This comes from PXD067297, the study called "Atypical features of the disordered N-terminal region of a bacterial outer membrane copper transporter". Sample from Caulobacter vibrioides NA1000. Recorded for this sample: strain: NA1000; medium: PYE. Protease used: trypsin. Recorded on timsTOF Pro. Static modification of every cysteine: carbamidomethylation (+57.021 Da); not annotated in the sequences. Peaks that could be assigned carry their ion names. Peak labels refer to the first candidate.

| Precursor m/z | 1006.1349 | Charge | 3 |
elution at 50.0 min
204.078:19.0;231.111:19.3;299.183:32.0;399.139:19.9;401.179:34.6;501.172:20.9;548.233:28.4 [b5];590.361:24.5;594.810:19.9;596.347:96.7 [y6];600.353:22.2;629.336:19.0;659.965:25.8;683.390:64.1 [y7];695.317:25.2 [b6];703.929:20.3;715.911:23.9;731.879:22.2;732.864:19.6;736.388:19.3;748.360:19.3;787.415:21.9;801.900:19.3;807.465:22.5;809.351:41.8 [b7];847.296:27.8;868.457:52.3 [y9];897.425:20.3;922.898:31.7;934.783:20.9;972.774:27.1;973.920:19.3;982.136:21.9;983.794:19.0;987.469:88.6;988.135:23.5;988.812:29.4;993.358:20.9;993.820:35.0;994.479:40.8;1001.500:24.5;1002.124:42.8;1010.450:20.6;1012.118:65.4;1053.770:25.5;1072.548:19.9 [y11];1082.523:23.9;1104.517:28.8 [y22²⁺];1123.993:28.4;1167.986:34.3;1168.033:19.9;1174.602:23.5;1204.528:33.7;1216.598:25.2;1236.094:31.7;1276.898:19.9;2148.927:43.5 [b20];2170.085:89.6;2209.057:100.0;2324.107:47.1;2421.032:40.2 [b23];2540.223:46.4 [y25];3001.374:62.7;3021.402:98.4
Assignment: AEEFAFNPSQDLATGNLTGFNASPPVAGR plus a potassium ion in place of a proton (+37.956 Da), site not determined
ID confidence: 40%
Alternative assignments: none in contention